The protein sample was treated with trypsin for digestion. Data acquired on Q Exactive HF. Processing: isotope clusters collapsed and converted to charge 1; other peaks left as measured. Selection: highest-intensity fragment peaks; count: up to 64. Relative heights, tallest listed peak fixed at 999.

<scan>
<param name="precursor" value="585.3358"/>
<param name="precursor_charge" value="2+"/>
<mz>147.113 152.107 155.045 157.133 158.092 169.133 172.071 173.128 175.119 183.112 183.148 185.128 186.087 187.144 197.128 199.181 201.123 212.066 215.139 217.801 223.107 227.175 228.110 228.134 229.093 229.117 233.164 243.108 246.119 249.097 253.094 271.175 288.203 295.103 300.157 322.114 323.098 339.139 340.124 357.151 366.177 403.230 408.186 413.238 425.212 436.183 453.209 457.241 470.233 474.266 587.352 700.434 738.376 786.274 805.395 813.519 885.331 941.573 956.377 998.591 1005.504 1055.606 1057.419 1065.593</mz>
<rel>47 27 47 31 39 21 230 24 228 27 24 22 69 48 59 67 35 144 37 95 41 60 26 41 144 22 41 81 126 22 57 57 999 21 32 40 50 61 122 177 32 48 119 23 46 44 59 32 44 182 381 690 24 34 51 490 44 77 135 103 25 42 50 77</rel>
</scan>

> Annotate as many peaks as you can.
175.12 is y1 +R, 288.20 is y2 +L, 403.23 is y3 +D, 474.27 is y4 +A, 587.35 is y5 +I, 700.43 is y6 +L, 813.52 is y7 +I, 941.57 is y8 +Q, 998.59 is y9 +G, 172.07 is b2 +NG, 229.09 is b3 +G, 357.15 is b4 +Q, 470.23 is b5 +I, 158.09 is y1-NH3, 271.18 is y2-NH3, 457.24 is y4-NH3, 155.05 is b2-NH3, 212.07 is b3-NH3, 339.14 is b4-H2O, 340.12 is b4-NH3, 453.21 is b5-NH3, 157.13 is int. IA-CO, 185.13 is int. IA, 186.09 is int. GQ, 199.18 is int. IL-CO, 201.12 is int. DL-CO, 227.18 is int. IL, 229.12 is int. DL, 243.11 is int. GGQ, 300.16 is int. IAD, 413.24 is int. LIAD

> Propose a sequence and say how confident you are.
NGGQILIADLR (near certain, 99%)

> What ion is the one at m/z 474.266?
The annotation at m/z 474.266 is y4, which stands for the last 4 residues (ADLR), charge 1+.

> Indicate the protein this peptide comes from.
Protein SEC13 homolog (SEC13, P55735), residues 44 to 54.